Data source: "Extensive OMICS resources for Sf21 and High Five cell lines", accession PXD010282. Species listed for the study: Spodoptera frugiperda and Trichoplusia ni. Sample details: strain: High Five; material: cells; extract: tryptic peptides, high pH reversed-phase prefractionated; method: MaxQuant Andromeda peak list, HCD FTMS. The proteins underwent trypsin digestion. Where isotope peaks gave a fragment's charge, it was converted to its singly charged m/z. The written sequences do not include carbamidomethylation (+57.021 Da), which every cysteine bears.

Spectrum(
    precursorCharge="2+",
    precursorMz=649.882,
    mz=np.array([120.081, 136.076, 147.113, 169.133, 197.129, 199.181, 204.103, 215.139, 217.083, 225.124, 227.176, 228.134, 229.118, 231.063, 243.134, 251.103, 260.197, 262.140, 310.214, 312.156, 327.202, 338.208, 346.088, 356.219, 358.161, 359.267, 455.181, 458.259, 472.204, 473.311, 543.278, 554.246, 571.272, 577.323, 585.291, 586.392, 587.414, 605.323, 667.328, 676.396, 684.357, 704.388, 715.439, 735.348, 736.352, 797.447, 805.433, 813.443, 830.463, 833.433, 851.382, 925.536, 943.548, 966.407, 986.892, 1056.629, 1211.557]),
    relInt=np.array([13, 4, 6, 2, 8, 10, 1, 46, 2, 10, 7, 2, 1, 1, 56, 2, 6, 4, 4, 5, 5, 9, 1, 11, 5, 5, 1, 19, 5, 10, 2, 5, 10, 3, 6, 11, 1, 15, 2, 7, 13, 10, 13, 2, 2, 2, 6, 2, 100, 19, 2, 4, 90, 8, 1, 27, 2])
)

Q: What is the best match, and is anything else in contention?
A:
- ELILN(+0.98)EINVLK (prob. 99%)

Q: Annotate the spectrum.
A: 147.113 y_1, 199.181 int. LI-28, 215.139 a_2, 225.124 b_2-18, 227.176 int. LI, 228.134 int. IN, 229.118 int. LN(+0.98), 243.134 b_2, 260.197 y_2, 327.202 int. INV, 338.208 b_3-18, 356.219 b_3, 358.161 int. LN(+0.98)E, 359.267 y_3, 472.204 int. N(+0.98)EIN, 473.311 y_4, 586.392 y_5, 715.439 y_6, 813.443 y_7-17, 830.463 y_7, 925.536 y_8-18, 943.548 y_8, 1056.629 y_9

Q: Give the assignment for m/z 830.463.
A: It is y_7 at m/z 830.463: the last 7 residues (NEINVLK), charge 1+.

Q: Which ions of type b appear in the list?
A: b2 and b3.

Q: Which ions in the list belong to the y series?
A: y1, y2, y3, y4, y5, y6, y7, y8 and y9.

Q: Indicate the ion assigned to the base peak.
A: At m/z 830.463 the ion is y_7, which denotes the last 7 residues (NEINVLK), charge 1+.